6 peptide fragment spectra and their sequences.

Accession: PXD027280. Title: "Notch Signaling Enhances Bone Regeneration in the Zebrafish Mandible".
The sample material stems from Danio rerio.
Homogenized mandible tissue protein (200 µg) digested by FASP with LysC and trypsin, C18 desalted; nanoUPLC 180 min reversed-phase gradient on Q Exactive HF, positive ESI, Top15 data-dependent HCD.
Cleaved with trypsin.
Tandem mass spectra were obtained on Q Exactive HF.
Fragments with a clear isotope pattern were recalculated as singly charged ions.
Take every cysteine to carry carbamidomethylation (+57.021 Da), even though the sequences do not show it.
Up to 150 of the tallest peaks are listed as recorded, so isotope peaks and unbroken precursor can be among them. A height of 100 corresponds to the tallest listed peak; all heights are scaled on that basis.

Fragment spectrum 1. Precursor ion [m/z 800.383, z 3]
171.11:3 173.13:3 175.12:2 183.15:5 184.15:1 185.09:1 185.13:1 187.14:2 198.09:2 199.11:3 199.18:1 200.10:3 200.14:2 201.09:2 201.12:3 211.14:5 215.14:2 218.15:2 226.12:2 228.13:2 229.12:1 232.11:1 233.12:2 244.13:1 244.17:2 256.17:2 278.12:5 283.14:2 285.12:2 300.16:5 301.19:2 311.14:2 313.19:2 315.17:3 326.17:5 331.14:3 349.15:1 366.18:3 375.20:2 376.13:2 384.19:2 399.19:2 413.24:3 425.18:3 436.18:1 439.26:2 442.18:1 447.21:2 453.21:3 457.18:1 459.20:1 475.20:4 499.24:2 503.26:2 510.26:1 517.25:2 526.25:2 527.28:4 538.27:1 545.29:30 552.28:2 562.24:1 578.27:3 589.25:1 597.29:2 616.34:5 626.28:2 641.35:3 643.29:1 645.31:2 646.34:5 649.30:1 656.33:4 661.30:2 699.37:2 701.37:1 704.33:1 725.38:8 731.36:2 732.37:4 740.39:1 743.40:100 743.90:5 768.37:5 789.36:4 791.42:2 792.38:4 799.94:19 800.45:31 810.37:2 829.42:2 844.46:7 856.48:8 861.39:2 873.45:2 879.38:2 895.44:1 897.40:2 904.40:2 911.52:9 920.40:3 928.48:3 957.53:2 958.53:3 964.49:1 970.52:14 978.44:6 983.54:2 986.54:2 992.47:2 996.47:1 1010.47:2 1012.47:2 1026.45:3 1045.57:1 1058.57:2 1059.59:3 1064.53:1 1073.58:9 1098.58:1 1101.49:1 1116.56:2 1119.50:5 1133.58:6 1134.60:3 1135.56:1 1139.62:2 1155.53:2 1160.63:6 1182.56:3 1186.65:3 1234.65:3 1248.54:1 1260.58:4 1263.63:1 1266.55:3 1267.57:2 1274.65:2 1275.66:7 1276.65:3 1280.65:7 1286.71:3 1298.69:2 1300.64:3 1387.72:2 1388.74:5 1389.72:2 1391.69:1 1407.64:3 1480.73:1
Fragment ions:
- y2+ +AK, 218.15
- y5+ +PTE, 545.29
- y6+ +T, 646.34
- y7+ +P, 743.40
- y8+ +I, 856.48
- y9+ +N, 970.52
- y10+ +Y, 1133.58
- y11+ +F, 1280.65
- y13++ +AQ, 740.39
- b4+, 376.13
- b5+ +V, 475.20
- b7+ +SV, 661.30
- b8+ +Q, 789.36
- b9+ +M, 920.40
- b11+ +AQ, 1119.50
- b12+ +F, 1266.55
- y2-H2O+, 200.14
- y2-NH3+, 201.12
- y5-H2O+, 527.28
- y6-NH3++, 315.17
- y7-H2O+, 725.38
- y10-NH3+, 1116.56
- y11-NH3+, 1263.63
- y12-NH3+, 1391.69
- y13-H2O++, 731.36
- b3-H2O+, 198.09
- b5-H2O+, 457.18
- b7-H2O+, 643.29
- b11-H2O+, 1101.49
- b12-H2O+, 1248.54
- a5+, 447.21
- PT-CO internal, 171.11
- IP-CO internal, 183.15
- PT internal, 199.11
- AQ internal, 200.10
- EA internal, 201.09
- IP internal, 211.14
- VQ internal, 228.13
- YN internal, 278.12
- FY-CO internal, 283.14
- TPT internal, 300.16
- FY internal, 311.14
- ACV internal, 331.14
- PTEA internal, 399.19
- FYN internal, 425.18
- QMAQ internal, 459.20
- PTPTE internal, 526.25
- FYNI internal, 538.27
- PTPTEA internal, 597.29
- IP-CO internal M+1, 184.15
Call: GSACVSVQMAQFYNIPTPTEAK, 0.99
Molecular formula: C104H163N27O34S2; Cleavages seen: 13 of 21; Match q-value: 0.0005; Order not fixed by the main ion series: G1-C4, S6-V7, A10-Q11, P18-E20, A21-K22

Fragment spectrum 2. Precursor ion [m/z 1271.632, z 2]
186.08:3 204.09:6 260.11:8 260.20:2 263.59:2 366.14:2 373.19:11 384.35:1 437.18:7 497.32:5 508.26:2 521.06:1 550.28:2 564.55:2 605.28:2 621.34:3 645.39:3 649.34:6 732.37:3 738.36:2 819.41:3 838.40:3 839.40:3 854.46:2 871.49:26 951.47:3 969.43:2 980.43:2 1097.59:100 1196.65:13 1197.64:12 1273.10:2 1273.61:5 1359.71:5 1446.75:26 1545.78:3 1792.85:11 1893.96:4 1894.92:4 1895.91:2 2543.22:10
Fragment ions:
- y2+ +LK, 260.20
- y6+, 645.39
- y8+ +PE, 871.49
- y10+ +PE, 1097.59
- y11+ +V, 1196.65
- y12+ +Y, 1359.71
- y13+ +S, 1446.75
- b2+ +VC, 260.11
- b3+ +L, 373.19
- b5+ +YL, 649.34
- y8-NH3+, 854.46
- b6-H2O+, 732.37
- b7-H2O+, 819.41
- a5+, 621.34
- CLY internal, 437.18
- y11+ M+1, 1197.64
Call: VCLYLTSCVSYVPEPENSALLK, 0.99
Molecular formula: C113H180N26O36S2; Cleavages seen: 10 of 21; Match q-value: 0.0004; Protein's organism: Danio rerio; Order not fixed by the main ion series: V1-C2, Y4-L5, T6-V9, P13-E14, P15-E16, N17-L20, L21-K22

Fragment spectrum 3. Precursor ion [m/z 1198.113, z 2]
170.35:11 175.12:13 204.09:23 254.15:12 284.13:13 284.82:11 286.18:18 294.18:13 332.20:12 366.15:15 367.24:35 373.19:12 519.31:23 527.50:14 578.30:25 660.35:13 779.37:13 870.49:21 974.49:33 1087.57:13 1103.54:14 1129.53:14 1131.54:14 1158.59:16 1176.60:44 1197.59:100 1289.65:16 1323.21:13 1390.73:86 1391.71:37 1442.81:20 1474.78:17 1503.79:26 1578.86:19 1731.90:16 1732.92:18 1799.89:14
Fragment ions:
- y5+, 578.30
- y10+, 1176.60
- y11+ +I, 1289.65
- y12+ +T, 1390.73
- y13+ +I, 1503.79
- y15+ +DL, 1731.90
- b3+ +IFA, 332.20
- y10-H2O+, 1158.59
- b16-H2O+, 1799.89
- FAM(ox) internal, 366.15
Call: IFAM(ox)ANDLITIEEQVLCSALK, 0.90
Molecular formula: C105H175N25O34S2; Cleavages seen: 7 of 20; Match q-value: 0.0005; Protein's organism: Danio rerio; Order not fixed by the main ion series: I1-A3, M4-N6, D7-L8, E12-L16, C17-K21

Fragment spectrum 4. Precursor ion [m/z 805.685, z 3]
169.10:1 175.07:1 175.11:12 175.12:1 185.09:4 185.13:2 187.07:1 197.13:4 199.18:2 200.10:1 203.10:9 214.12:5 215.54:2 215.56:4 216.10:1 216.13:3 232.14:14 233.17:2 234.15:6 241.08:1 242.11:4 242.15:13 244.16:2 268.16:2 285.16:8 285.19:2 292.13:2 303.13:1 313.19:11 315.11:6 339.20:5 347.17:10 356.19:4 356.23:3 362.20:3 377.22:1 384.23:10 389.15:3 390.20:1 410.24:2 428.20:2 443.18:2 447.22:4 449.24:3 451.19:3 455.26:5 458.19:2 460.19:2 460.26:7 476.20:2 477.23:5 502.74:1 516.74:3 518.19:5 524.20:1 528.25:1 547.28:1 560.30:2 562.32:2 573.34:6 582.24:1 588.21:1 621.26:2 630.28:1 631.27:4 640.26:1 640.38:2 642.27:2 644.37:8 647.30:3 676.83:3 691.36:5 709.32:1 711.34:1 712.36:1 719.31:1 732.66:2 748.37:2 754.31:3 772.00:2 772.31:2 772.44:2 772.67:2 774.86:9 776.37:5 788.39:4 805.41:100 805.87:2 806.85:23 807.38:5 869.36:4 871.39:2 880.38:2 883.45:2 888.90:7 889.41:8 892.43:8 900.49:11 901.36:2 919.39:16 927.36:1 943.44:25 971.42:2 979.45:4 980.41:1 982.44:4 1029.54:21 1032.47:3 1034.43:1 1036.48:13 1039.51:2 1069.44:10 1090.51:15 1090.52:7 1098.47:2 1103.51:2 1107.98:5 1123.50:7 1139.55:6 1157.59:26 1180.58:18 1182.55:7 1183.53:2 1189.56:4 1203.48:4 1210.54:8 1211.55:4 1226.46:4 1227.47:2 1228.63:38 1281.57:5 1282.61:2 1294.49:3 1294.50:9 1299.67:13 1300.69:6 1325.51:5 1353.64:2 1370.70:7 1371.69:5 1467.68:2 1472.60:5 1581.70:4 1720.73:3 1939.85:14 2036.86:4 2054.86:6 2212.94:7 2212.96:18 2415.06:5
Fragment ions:
- y2+ +SK, 234.15
- y3+ +Q, 362.20
- y4+ +S, 449.24
- y5+ +L, 562.32
- y6+ +E, 691.36
- y8+ +HD, 943.44
- y9+ +F, 1090.52
- y10+ +V, 1189.56
- y11++ +Y, 676.83
- y12+ +D, 1467.68
- y15++ +GHD, 888.90
- y16+ +Y, 1939.85
- y17+ +D, 2054.86
- y18+++ +T, 719.31
- y19+ +G, 2212.94
- y20+++ +T, 772.00
- b2+ +TT, 203.10
- b5+ +GTD, 476.20
- b11+, 1226.46
- b12+ +V, 1325.51
- b13+ +F, 1472.60
- b16++ +HDE, 927.36
- y2-H2O+, 216.13
- y7-H2O+, 788.39
- y15-NH3++, 880.38
- y17-H2O+, 2036.86
- y18-H2O++, 1069.44
- y19-NH3++, 1098.47
- b2-H2O+, 185.09
- b3-H2O+, 242.11
- b5-H2O+, 458.19
- b6-H2O+, 621.26
- a2+, 175.11
- SQS internal, 303.13
- y15++ M+1, 889.41
Call: TTGTDYGHDDYVFHDELSQSK, 0.99
Molecular formula: C104H147N27O40; Cleavages seen: 16 of 20; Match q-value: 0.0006; Protein's organism: Danio rerio; Order not fixed by the main ion series: G7-D9, H14-D15, S20-K21

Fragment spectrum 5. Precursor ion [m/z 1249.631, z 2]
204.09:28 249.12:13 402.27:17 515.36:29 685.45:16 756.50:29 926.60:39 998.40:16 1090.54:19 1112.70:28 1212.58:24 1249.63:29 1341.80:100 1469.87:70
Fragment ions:
- y4+, 402.27
- y5+ +L, 515.36
- y7+ +GI, 685.45
- y8+ +A, 756.50
- y10+ +AV, 926.60
- y12+ +SV, 1112.70
- y15+ +GTA, 1341.80
- y16+ +Q, 1469.87
- p++, 1249.63
- TF internal, 249.12
Call: YCTFNDDIQGTASVAVAGILAALK, 0.90
Molecular formula: C110H176N28O36S; Cleavages seen: 8 of 23; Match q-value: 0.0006; Protein's organism: Danio rerio; Order not fixed by the main ion series: Y1-I8, G10-A12, S13-V14, A15-V16, G18-I19, A21-K24

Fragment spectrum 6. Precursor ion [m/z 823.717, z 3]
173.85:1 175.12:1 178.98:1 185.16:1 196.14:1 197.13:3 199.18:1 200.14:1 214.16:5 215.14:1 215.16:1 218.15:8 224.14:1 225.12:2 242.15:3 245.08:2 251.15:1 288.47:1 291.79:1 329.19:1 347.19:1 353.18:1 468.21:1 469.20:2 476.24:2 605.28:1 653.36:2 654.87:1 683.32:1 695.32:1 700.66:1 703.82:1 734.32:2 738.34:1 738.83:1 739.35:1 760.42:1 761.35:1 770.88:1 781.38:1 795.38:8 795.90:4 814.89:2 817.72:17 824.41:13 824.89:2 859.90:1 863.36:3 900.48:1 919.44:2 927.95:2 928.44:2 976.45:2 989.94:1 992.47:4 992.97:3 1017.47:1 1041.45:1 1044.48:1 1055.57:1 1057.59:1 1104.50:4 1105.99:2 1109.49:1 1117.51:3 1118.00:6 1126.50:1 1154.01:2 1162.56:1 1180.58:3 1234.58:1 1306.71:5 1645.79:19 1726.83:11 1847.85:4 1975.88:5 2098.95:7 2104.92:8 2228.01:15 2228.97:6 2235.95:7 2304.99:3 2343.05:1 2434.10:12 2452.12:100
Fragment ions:
- y2+ +AK, 218.15
- y3+ +E, 347.19
- y4+ +E, 476.24
- y5+ +E, 605.28
- y6+ +E, 734.32
- y7+ +E, 863.36
- y8+ +L, 976.45
- y9+ +Q, 1104.50
- y11++ +RE, 695.32
- y13++ +SL, 795.38
- y14+ +H, 1726.83
- y15++ +Q, 927.95
- y16++ +E, 992.47
- y17+ +D, 2098.95
- y18+ +E, 2228.01
- b2+ +QL, 242.15
- b11++, 683.32
- b18++, 1126.50
- y2-H2O+, 200.14
- y3-H2O+, 329.19
- y15-NH3++, 919.44
- y18-NH3++, 1105.99
- b2-H2O+, 224.14
- b2-NH3+, 225.12
- b3-H2O+, 353.18
- b4-H2O+, 468.21
- b4-NH3+, 469.20
- b12-H2O++, 738.34
- b12-NH3++, 738.83
- b14-NH3++, 859.90
- b15-NH3+, 1847.85
- b16-H2O+, 1975.88
- b17-H2O+, 2104.92
- b18-H2O++, 1117.51
- b18-NH3++, 1118.00
- a2+, 214.16
- p-H2O+++, 817.72
- ED internal, 245.08
- a2+ M+1, 215.16
Call: QLEDEQHSLREQLEEEEEAK, 0.99
Molecular formula: C101H161N29O43; Cleavages seen: 15 of 19; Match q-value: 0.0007; Protein's organism: Danio rerio; Order not fixed by the main ion series: Q1-L2, S8-L9, R10-E11, A19-K20